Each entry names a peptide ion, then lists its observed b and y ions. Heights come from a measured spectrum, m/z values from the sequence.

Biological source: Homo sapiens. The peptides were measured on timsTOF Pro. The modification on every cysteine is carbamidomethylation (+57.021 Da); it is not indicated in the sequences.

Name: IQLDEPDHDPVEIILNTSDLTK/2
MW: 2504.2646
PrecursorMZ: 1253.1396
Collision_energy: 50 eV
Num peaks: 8
355.234 59 b3
470.261 84 b4
476.271 30 y4
599.304 100 b5
664.351 58 y6
891.478 90 y8
1063.469 96 b9
1557.837 27 y14

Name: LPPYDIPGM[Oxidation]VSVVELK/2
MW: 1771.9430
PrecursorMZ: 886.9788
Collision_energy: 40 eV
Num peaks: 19
211.144 56 b2
308.197 75 b3
389.239 27 y3
471.260 27 b4
488.308 36 y4
586.287 87 b5
587.376 26 y5
674.408 86 y6
699.371 100 b6
773.477 12 y7
796.424 54 b7
977.534 23 y9
1074.586 61 y10
1186.581 44 b11
1187.670 60 y11
1285.650 22 b12
1302.697 70 y12
1513.761 28 b14
1562.813 54 y14

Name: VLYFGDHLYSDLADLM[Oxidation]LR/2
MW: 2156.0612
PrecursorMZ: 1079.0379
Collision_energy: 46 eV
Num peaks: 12
288.203 100 y2
523.292 62 b4
548.323 78 y4
663.349 68 y5
734.387 29 y6
832.399 51 b7
847.471 39 y7
945.483 96 b8
962.498 29 y8
1049.530 88 y9
1212.593 36 y10
1325.677 50 y11

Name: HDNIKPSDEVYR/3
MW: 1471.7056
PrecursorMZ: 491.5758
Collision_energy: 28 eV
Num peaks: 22
253.093 12 b2
338.182 27 y2
353.188 35 b6^2+
367.136 71 b3
433.206 39 y7^2+
437.251 28 y3
454.217 42 b8^2+
480.220 100 b4
497.254 36 y8^2+
553.796 13 y9^2+
566.293 53 y4
568.273 25 b10^2+
608.315 51 b5
668.331 42 y11^2+
681.320 45 y5
768.352 85 y6
792.400 18 b7
865.405 55 y7
907.427 26 b8
993.500 13 y8
1036.469 35 b9
1106.584 13 y9

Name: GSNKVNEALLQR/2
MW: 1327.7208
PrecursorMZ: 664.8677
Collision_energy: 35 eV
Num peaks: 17
303.178 11 y2
387.199 19 b4
416.262 38 y3
486.267 43 b5
529.346 22 y4
600.310 18 b6
600.383 33 y5
729.353 31 b7
729.425 18 y6
800.390 20 b8
843.468 100 y7
913.474 9 b9
942.537 61 y8
1026.558 8 b10
1070.632 8 y9
1154.616 3 b11
1184.675 6 y10

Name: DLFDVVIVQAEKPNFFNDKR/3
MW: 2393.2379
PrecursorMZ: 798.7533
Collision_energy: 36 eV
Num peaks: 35
229.118 27 b2
303.214 59 y2
340.180 9 y5^2+
376.187 15 b3
418.241 28 y3
470.735 25 y7^2+
491.214 68 b4
519.262 19 y8^2+
532.284 25 y4
583.309 18 y9^2+
590.282 46 b5
647.831 10 y10^2+
679.352 20 y5
679.372 18 b12^2+
683.349 15 y11^2+
689.350 29 b6
747.378 36 y12^2+
796.913 100 y13^2+
802.435 4 b7
826.421 18 y6
853.455 44 y14^2+
858.454 12 b15^2+
901.503 9 b8
902.989 66 y15^2+
940.464 17 y7
952.523 12 y16^2+
1010.037 61 y17^2+
1037.516 20 y8
1046.523 9 b18^2+
1083.571 33 y18^2+
1100.599 13 b10
1165.611 10 y9
1294.654 7 y10
1365.691 3 y11
1493.750 3 y12